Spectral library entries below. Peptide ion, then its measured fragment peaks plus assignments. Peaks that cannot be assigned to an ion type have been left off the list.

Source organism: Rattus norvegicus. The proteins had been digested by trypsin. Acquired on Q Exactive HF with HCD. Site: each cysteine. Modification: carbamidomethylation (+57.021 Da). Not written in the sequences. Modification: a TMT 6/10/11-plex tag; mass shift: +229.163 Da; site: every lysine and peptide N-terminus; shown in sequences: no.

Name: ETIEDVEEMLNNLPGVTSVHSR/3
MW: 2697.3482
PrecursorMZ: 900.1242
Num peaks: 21
102.0553 8 E immonium
104.0533 12 M immonium
175.1196 6 y1
230.1703 9 tag ion
342.1789 7 internal-LNN
399.2062 7 y3
470.2543 15 y9++
686.3594 11 y6
702.3958 8 b4
817.4171 20 b5
842.4443 8 y8
916.4816 19 b6
922.4883 5 y9-NH3
939.5018 100 y9
1045.5297 15 b7
1052.5906 9 y10
1166.6285 9 y11
1174.5720 31 b8
1280.6809 11 y12
1305.5964 13 b9
1418.7010 5 b10
Confidence: 0.99

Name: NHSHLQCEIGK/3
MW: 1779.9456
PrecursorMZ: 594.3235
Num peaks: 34
101.0715 5 Q immonium
110.0718 40 H immonium
230.1705 25 tag ion
242.1508 6 internal-LQ
251.1512 4 internal-HL
272.0709 5 internal-CE-H2O
290.0783 8 internal-CE
344.2159 5 b1
353.1853 66 b4++
376.2758 16 y1
409.7272 31 b5++
418.1411 5 internal-QCE
433.2980 100 y2
453.2783 6 a2
464.7487 5 b6-H2O++
473.2557 9 y6-H2O++
473.7576 47 b6++
481.2725 21 b2
546.3820 61 y3
550.2929 8 b3-H2O
553.7732 14 b7++
568.3058 33 b3
588.6505 11 prec-NH3+++
607.3286 4 y8++
618.2945 26 b8++
657.4149 4 y4-H2O
674.8339 5 b9++
675.4288 35 y4
705.3643 36 b4
818.4413 16 b5
835.4572 60 y5
945.4958 6 y6-H2O
963.5156 24 y6
1076.5986 11 y7
Confidence: 0.99